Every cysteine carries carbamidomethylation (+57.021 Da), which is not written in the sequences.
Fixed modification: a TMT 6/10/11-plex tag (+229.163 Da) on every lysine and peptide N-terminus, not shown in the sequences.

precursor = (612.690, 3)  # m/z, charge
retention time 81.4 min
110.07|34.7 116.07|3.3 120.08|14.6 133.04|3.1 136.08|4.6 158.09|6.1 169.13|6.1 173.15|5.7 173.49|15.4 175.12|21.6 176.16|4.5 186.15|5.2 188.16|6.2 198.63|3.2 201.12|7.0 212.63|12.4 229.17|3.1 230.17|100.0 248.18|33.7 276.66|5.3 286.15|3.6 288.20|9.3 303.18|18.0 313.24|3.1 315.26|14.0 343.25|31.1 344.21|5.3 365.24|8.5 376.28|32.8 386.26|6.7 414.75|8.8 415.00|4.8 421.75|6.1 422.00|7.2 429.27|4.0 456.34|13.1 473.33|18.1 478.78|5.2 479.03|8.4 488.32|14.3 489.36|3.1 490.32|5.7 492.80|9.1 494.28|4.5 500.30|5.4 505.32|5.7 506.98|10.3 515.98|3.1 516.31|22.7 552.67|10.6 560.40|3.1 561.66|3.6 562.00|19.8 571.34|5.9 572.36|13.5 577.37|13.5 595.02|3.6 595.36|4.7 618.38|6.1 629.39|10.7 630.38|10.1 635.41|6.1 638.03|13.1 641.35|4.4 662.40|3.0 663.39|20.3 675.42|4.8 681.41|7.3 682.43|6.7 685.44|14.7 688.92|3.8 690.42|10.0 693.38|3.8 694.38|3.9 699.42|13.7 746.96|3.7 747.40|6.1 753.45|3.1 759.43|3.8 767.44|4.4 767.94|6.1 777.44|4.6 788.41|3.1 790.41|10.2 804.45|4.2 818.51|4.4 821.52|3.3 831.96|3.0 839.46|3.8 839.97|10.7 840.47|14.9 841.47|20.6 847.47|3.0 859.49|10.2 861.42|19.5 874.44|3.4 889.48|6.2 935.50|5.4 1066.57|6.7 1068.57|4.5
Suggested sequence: LFQKPANFEQR
Posterior probability: 99%
Runners-up: n/a
Modified residues: only the fixed ones
Molecular formula: C79[13C]8H136N20[15N]2O21
Share of listed intensity explained: 30%
Cleavages seen: 8 of 10
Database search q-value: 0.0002
Marked peaks:
y1 175.12
y2 303.18
y7 861.42
y10^2+ 747.40
b1 343.25
b2 490.32
b3 618.38
b4^2+ 488.32
b6^2+ 572.36
b7^2+ 629.39
b9^2+ 767.44
y1-NH3 158.09
y2-NH3 286.15
a1 315.26
immonium F 120.08
cleaved tag 230.17
b9^2+ isotope 767.94

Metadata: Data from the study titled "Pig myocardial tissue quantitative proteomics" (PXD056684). The specimen is from Sus scrofa domesticus. Sample details: strain: Large White; material: myocardial tissue. Enzyme: trypsin. MS instrument: Orbitrap Fusion | fragmentation: HCD.